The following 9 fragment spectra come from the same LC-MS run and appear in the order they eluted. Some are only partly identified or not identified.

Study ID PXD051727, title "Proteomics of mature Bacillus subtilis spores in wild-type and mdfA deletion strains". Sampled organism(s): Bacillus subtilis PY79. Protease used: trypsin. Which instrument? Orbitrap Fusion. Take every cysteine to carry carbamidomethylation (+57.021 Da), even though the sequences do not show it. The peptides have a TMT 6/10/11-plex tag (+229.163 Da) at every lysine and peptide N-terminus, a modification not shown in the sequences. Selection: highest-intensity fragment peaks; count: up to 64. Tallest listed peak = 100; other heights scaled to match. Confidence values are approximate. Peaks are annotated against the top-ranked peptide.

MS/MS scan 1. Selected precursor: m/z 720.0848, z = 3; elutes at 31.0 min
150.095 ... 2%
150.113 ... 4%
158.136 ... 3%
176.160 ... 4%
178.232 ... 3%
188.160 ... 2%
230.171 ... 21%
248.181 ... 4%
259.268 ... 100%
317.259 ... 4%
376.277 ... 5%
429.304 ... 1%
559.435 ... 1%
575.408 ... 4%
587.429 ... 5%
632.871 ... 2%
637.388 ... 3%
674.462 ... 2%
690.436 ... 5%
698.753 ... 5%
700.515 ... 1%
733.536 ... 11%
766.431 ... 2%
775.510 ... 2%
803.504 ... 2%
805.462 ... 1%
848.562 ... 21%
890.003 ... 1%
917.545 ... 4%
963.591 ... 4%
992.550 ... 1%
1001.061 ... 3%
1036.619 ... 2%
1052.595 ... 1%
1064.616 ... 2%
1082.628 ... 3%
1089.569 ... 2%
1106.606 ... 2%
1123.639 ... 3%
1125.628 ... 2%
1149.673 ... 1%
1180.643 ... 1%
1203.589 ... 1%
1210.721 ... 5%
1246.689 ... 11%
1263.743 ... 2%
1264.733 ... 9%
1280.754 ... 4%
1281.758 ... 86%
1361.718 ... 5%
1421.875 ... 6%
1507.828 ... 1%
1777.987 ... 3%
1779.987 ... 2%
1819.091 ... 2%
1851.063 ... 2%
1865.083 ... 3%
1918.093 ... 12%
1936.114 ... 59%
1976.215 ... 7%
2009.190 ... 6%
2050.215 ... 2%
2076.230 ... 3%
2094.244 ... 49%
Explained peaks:
| m/z | ion |
|---|---|
| 230.171 | cleaved tag |
| 376.277 | y1 |
| 559.435 | a1 |
| 587.429 | b1 |
| 698.753 | parent-64^3+ |
| 700.515 | b2 |
| 733.536 | y2 |
| 848.562 | y3 |
| 963.591 | y4 |
| 1246.689 | b7-64 |
| 1361.718 | b8-64 |
| 1507.828 | y9-64 |
Candidate: KLTSM(ox)CN(deam)DKK
Estimated confidence: 0.35
Other candidates: other (confidence 0.65)

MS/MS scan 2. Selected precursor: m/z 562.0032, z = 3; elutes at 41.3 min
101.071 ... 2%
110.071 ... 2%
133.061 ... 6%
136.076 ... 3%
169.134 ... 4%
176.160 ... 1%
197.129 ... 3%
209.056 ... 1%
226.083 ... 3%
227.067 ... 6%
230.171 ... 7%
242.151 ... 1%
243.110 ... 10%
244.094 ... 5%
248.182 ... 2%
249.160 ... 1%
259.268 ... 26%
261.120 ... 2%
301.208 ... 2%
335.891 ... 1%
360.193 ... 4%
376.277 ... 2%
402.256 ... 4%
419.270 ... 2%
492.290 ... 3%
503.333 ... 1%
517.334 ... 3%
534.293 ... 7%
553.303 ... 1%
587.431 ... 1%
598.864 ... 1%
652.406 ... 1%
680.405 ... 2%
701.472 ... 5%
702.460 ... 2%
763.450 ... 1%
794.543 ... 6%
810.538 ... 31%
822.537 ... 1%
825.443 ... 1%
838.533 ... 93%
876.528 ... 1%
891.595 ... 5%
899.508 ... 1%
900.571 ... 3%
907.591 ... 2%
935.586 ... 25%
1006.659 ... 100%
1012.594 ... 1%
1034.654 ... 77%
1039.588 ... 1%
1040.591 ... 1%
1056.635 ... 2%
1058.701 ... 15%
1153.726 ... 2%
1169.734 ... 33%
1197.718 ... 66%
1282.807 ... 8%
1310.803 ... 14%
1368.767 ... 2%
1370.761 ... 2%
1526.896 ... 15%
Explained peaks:
| m/z | ion |
|---|---|
| 101.071 | imm Q |
| 110.071 | imm H |
| 133.061 | y1 |
| 136.076 | imm Y |
| 169.134 | internal PV-28 |
| 197.129 | internal PV |
| 230.171 | cleaved tag |
| 242.151 | internal IQ |
| 243.110 | y2-18 |
| 244.094 | y2-17 |
| 261.120 | y2 |
| 360.193 | internal PVY |
| 587.431 | b1 |
| 701.472 | b3 |
| 810.538 | a4 |
| 838.533 | b4 |
| 907.591 | a5 |
| 935.586 | b5 |
| 1006.659 | a6 |
| 1034.654 | b6 |
| 1197.718 | b7 |
| 1282.807 | a8 |
| 1310.803 | b8 |
Candidate: KGGHPVYLIQN
Estimated confidence: 0.99
Other candidates: none found

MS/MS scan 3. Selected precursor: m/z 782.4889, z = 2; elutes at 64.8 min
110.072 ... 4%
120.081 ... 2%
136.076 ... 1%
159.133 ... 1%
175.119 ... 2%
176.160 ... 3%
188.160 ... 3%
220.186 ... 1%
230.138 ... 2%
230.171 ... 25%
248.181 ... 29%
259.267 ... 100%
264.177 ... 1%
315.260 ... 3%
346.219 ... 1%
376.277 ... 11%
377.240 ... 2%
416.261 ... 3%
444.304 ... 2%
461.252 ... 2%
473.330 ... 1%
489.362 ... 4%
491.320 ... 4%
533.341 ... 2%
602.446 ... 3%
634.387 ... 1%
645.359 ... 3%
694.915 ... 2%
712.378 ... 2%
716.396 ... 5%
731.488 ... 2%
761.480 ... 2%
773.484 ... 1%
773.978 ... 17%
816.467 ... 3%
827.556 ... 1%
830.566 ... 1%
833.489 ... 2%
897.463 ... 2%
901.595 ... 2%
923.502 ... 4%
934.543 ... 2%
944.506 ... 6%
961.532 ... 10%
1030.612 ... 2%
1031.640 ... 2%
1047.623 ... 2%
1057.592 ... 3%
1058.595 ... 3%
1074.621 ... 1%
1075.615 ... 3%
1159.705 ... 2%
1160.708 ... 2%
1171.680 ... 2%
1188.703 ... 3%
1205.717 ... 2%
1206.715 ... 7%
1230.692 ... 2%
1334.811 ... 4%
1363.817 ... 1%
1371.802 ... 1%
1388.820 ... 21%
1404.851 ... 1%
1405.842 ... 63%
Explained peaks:
| m/z | ion |
|---|---|
| 120.081 | imm F |
| 230.171 | cleaved tag |
| 376.277 | y1 |
| 377.240 | b1 |
| 489.362 | y2 |
| 533.341 | b2 |
| 602.446 | y3 |
| 634.387 | a3 |
| 645.359 | b3-17 |
| 716.396 | b4-17 |
| 731.488 | y4 |
| 773.484 | parent-17^2+ |
| 901.595 | y6 |
| 944.506 | b6-17 |
| 961.532 | b6 |
| 1057.592 | b7-17 |
| 1058.595 | b7-17 13C |
| 1074.621 | b7 |
Candidate: FREAVEILK selected as M+1
Estimated confidence: 0.90
Other candidates: none found

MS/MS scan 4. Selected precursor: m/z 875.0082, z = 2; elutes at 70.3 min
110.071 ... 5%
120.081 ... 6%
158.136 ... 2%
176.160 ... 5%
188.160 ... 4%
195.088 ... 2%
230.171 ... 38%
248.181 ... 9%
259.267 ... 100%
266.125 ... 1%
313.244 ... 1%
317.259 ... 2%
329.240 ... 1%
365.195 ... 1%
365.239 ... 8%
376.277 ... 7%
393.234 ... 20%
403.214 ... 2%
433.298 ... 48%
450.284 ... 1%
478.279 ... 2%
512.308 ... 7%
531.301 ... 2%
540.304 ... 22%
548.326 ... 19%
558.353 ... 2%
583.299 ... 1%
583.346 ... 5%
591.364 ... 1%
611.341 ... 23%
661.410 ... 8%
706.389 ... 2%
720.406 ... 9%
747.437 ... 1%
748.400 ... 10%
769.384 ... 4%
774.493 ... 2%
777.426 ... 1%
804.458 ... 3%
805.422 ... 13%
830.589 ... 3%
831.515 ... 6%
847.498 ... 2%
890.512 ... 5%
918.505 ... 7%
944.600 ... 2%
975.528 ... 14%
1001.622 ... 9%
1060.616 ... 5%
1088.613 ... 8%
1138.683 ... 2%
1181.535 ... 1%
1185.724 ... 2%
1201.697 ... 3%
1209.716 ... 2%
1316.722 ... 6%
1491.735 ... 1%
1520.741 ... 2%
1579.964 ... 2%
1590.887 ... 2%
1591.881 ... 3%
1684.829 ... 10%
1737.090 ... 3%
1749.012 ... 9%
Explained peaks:
| m/z | ion |
|---|---|
| 110.071 | imm H |
| 120.081 | imm F |
| 195.088 | internal HG |
| 230.171 | cleaved tag |
| 266.125 | internal AHG |
| 365.195 | internal HGLG |
| 365.239 | a1 |
| 376.277 | y1 |
| 393.234 | b1 |
| 433.298 | y2 |
| 512.308 | a2 |
| 531.301 | y3-17 |
| 540.304 | b2 |
| 548.326 | y3 |
| 583.346 | a3 |
| 611.341 | b3 |
| 661.410 | y4 |
| 720.406 | a4 |
| 748.400 | b4 |
| 774.493 | y5 |
| 777.426 | a5 |
| 805.422 | b5 |
| 831.515 | y6 |
| 890.512 | a6 |
| 918.505 | b6 |
| 944.600 | y7 |
| 975.528 | b7 |
| 1001.622 | y8 |
| 1060.616 | a8 |
| 1088.613 | b8 |
| 1138.683 | y9 |
| 1201.697 | b9 |
| 1209.716 | y10 |
| 1316.722 | b10 |
| 1749.012 | parent |
Candidate: YFAHGLGILN(deam)GK
Estimated confidence: 0.99
Other candidates: none found

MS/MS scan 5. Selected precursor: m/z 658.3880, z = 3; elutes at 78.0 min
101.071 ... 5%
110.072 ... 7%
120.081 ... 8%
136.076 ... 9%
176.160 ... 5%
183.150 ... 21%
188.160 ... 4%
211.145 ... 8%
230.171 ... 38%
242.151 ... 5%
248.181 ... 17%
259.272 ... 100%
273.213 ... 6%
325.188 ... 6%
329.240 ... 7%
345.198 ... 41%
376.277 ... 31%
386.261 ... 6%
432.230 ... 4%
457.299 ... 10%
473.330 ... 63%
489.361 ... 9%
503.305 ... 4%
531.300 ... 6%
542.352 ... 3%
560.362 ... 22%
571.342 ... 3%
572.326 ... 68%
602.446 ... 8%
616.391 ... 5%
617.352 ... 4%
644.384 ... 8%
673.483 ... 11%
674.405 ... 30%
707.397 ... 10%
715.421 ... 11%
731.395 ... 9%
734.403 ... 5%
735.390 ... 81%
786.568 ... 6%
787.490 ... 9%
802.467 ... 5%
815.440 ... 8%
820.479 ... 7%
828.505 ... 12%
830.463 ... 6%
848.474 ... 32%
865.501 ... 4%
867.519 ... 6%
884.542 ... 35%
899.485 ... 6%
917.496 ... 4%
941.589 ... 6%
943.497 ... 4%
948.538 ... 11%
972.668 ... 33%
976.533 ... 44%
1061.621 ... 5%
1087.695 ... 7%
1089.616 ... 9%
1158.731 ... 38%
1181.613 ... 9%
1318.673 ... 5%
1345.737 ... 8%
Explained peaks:
| m/z | ion |
|---|---|
| 101.071 | imm Q |
| 136.076 | imm Y |
| 183.150 | internal LP-28 |
| 211.145 | internal LP |
| 230.171 | cleaved tag |
| 242.151 | internal LQ |
| 325.188 | internal PIN |
| 329.240 | b1 |
| 376.277 | y1 |
| 386.261 | b2 |
| 457.299 | b3 |
| 473.330 | y2 |
| 542.352 | y3-18 |
| 560.362 | y3 |
| 572.326 | b4 |
| 674.405 | y4 |
| 707.397 | a5 |
| 735.390 | b5 |
| 787.490 | y5 |
| 820.479 | a6 |
| 830.463 | b6-18 |
| 848.474 | b6 |
| 867.519 | y6-17 |
| 884.542 | y6 |
| 948.538 | a7 |
| 976.533 | b7 |
| 1061.621 | a8 |
| 1089.616 | b8 |
Candidate: VGAN(deam)YLQLPINSPK
Estimated confidence: 0.99
Other candidates: none found

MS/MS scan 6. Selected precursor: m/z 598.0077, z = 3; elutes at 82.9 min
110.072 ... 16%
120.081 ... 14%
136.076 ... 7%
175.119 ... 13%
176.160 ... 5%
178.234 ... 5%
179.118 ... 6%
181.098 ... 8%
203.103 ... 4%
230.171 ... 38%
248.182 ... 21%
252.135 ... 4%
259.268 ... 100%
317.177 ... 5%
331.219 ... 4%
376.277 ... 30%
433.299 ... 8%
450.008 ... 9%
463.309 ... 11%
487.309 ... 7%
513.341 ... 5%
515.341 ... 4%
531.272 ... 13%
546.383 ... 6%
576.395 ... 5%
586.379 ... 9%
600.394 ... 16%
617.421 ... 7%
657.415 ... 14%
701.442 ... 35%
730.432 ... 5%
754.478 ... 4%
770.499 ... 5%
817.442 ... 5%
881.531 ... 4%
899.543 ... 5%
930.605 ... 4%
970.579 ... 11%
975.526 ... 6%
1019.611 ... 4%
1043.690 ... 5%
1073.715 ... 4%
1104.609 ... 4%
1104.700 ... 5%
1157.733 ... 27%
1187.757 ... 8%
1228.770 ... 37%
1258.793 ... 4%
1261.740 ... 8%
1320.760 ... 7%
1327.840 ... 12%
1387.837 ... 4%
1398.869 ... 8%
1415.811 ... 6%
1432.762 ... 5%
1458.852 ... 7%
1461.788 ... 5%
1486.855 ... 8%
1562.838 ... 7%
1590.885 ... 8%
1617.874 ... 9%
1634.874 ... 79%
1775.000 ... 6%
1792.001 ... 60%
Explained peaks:
| m/z | ion |
|---|---|
| 175.119 | y1 |
| 230.171 | cleaved tag |
| 331.219 | b1 |
| 515.341 | b3 |
| 531.272 | y5 |
| 586.379 | b4 |
| 657.415 | b5 |
| 770.499 | b6 |
| 1261.740 | b10 |
| 1415.811 | b12 |
| 1458.852 | a13 |
| 1461.788 | y14 |
| 1486.855 | b13 |
| 1792.001 | parent |
Candidate: TIAAALVQIEPGAMR and a sodium ion in place of a proton (+21.982 Da), position not fixed by the fragments
Estimated confidence: 0.40
Other candidates: other (confidence 0.60)

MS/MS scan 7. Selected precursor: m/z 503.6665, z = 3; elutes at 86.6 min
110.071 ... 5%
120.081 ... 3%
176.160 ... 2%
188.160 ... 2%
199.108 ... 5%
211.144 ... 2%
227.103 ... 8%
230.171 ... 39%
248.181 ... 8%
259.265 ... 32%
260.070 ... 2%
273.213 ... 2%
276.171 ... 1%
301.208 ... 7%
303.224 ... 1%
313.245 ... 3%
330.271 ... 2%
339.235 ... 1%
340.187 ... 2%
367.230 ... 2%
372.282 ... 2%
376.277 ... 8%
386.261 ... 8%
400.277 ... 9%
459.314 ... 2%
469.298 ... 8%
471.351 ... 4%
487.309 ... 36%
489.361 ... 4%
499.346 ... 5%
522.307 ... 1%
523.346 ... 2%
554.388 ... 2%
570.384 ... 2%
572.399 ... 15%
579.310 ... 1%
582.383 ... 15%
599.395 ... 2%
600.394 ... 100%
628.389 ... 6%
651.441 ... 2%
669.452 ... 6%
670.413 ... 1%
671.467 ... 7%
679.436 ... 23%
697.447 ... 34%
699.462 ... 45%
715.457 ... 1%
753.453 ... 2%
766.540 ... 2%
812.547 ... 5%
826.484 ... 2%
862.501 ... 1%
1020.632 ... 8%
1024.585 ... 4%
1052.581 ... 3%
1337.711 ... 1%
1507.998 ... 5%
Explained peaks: none made
Candidate: none found

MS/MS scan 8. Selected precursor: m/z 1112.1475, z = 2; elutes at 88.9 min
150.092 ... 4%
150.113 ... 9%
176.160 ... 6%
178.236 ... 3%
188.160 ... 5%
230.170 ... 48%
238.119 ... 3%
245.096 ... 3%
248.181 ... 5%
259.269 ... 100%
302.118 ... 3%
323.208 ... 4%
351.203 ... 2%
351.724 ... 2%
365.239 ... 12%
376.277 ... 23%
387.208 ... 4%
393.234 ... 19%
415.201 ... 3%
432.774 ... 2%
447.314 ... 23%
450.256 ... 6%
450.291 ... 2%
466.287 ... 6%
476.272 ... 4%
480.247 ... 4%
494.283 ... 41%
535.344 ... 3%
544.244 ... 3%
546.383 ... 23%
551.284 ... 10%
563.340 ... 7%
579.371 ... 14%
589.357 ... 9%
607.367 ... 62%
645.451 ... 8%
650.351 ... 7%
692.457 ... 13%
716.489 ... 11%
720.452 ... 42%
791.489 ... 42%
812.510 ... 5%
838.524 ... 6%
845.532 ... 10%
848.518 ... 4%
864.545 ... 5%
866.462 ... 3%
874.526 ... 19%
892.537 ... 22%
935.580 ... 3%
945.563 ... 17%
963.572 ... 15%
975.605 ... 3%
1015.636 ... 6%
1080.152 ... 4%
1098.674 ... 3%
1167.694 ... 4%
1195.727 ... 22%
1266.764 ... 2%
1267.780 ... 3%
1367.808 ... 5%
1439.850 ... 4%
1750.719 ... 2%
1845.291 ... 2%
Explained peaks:
| m/z | ion |
|---|---|
| 230.170 | cleaved tag |
| 245.096 | internal PM(ox) |
| 302.118 | internal PM(ox)G |
| 365.239 | a1 |
| 376.277 | y1 |
| 393.234 | b1 |
| 415.201 | internal PM(ox)GI |
| 447.314 | y2 |
| 466.287 | a2 |
| 476.272 | b2-18 |
| 494.283 | b2 |
| 544.244 | internal PM(ox)GIE |
| 546.383 | y3 |
| 579.371 | a3 |
| 589.357 | b3-18 |
| 607.367 | b3 |
| 645.451 | y4 |
| 692.457 | a4 |
| 716.489 | y5 |
| 720.452 | b4 |
| 791.489 | b5 |
| 845.532 | y6 |
| 864.545 | a6 |
| 874.526 | b6-18 |
| 892.537 | b6 |
| 935.580 | a7 |
| 945.563 | b7-18 |
| 963.572 | b7 |
| 1015.636 | y8 |
| 1098.674 | y9-64 |
| 1195.727 | y10-64 |
| 1266.764 | y11-64 |
| 1367.808 | y12-64 |
Candidate: YTLIATAPM(ox)GIEAVVAK selected as M+1
Estimated confidence: 0.99
Other candidates: none found

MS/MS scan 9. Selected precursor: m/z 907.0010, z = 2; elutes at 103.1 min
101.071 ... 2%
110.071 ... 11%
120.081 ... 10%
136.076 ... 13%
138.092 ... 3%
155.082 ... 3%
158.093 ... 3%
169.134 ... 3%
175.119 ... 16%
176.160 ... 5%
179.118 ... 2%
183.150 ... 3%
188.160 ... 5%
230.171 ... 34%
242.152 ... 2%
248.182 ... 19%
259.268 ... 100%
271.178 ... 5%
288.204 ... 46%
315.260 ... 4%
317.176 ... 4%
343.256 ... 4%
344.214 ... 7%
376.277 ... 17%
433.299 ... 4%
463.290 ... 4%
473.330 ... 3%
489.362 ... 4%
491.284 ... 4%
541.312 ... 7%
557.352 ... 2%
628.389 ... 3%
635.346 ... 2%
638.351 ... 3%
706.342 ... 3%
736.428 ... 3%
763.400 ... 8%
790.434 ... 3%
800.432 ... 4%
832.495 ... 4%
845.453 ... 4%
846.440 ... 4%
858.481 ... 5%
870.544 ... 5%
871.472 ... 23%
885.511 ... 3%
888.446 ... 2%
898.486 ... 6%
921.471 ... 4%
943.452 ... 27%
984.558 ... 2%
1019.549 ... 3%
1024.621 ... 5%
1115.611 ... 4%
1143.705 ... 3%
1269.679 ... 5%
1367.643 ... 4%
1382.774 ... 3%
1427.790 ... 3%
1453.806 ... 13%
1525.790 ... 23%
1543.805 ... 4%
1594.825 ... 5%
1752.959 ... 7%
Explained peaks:
| m/z | ion |
|---|---|
| 101.071 | imm Q |
| 120.081 | imm F |
| 158.093 | y1-17 |
| 175.119 | y1 |
| 230.171 | cleaved tag |
| 271.178 | y2-17 |
| 288.204 | y2 |
| 344.214 | b1 |
| 463.290 | a2 |
| 491.284 | b2 |
| 638.351 | b3 |
| 870.544 | y7 |
| 898.486 | parent-17^2+ |
| 943.452 | b6 |
| 1525.790 | b11 |
Candidate: NFFPADLQLIDLR, carrying a sodium ion in place of a proton (+21.982 Da) at an undetermined site
Estimated confidence: 0.90
Other candidates: none found